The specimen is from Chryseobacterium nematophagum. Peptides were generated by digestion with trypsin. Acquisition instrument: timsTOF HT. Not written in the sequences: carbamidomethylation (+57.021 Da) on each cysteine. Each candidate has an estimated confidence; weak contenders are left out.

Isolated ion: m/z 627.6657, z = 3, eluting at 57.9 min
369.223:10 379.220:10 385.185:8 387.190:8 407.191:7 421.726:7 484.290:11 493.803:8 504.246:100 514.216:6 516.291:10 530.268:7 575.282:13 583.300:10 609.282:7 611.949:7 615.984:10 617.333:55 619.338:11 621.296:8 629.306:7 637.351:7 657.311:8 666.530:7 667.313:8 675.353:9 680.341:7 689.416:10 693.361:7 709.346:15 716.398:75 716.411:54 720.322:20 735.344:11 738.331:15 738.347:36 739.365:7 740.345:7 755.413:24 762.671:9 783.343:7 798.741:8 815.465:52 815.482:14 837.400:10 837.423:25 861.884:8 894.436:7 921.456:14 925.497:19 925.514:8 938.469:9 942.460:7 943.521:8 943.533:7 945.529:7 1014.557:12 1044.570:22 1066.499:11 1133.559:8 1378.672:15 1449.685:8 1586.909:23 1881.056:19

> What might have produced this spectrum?
1. LGFEQYVTQVVIPMEK: confident

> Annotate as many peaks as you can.
407.191: y3 | 504.246: y4 | 575.282: b5 | 617.333: y5 | 716.398: y6 | 720.322: b6-H2O | 738.347: b6 | 815.465: y7 | 837.423: b7 | 925.514: y8-H2O | 938.469: b8 | 943.533: y8 | 1044.570: y9

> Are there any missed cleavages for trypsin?
Missed sites: 0.

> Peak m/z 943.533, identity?
Peak m/z 943.533 -> y8: the last 8 residues (QVVIPMEK), charge 1+.

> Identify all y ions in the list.
y3, y4, y5, y6, y7, y8 and y9.

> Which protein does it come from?
Transcription termination/antitermination protein NusG (nusG, A0A3M7L621), residues 30 to 45.